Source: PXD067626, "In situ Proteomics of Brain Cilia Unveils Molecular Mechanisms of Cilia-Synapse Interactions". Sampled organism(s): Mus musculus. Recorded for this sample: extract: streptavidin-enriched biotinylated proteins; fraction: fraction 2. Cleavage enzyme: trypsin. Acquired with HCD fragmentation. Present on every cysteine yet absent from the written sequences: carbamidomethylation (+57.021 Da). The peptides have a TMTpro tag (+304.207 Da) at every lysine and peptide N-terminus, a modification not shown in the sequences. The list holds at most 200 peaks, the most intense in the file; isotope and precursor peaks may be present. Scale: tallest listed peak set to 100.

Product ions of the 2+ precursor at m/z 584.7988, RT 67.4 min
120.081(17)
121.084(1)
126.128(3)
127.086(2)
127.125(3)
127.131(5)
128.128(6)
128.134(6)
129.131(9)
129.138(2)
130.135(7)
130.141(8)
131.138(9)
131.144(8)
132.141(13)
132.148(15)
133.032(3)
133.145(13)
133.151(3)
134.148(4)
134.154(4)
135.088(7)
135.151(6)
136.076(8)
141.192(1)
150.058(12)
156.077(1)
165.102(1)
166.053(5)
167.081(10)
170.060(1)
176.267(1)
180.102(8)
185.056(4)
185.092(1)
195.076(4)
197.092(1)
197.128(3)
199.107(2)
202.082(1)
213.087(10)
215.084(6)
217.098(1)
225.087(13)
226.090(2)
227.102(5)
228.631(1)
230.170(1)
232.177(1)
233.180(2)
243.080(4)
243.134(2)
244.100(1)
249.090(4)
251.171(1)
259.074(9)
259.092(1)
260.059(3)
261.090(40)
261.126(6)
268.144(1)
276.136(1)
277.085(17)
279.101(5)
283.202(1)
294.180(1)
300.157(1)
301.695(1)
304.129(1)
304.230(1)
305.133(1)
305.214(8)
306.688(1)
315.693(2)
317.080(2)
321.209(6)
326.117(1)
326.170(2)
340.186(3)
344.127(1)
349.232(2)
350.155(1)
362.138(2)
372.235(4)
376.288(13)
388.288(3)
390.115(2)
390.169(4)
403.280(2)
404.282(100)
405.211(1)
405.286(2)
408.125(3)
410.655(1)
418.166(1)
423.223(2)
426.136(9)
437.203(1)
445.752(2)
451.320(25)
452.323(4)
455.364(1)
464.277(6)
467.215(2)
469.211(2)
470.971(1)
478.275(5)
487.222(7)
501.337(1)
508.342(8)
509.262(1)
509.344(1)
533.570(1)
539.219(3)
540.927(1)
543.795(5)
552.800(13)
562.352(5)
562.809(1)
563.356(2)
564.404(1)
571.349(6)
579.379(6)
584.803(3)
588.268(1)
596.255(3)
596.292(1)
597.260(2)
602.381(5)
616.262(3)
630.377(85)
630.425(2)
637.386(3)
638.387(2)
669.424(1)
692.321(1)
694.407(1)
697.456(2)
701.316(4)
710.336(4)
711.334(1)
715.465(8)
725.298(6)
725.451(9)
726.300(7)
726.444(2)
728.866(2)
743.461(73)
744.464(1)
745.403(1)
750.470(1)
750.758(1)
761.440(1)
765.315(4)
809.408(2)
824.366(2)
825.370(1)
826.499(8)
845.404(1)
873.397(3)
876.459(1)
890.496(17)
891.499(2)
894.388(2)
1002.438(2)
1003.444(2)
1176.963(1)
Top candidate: VPELM(ox)EM
Match probability: 98%
PTMs: oxidation on M5; Calculated mass: 1167.5840 Da; Precursor error: -0.8 ppm; Intensity explained: 65%; Protein's organism: Mus musculus; Specificity: one end was not made by the enzyme; Residues the ladder does not order: none
Peak assignments:
ion	m/z
reporter ion	126.128
reporter ion	127.125
reporter ion	127.131
reporter ion	128.128
reporter ion	128.134
reporter ion	129.131
reporter ion	129.138
reporter ion	130.135
reporter ion	130.141
reporter ion	131.138
reporter ion	131.144
reporter ion	132.141
reporter ion	132.148
reporter ion	133.145
reporter ion	133.151
reporter ion	134.148
reporter ion	134.154
reporter ion	135.151
y_1	150.058
PE-28 internal	199.107
PE internal	227.102
EL internal	243.134
M(ox)E-28 internal	249.090
M(ox)E-18 internal	259.074
y_2-18	261.090
LM(ox) internal	261.126
M(ox)E internal	277.085
y_2	279.101
intact tag	305.214
PEL internal	340.186
y_3-64	362.138
a_1	376.288
ELM(ox) internal	390.169
b_1	404.282
b_1 iso1	405.286
y_3-18	408.125
y_3	426.136
PELM(ox) internal	487.222
b_2	501.337
y_4	539.219
prec-64(2+)	552.800
a_3	602.381
PELM(ox)E internal	616.262
b_3	630.377
y_6-64	701.316
a_4	715.465
b_4-18	725.451
b_4	743.461
b_4 iso1	744.464
y_6	765.315
b_5-64	826.499
b_5	890.496
b_5 iso1	891.499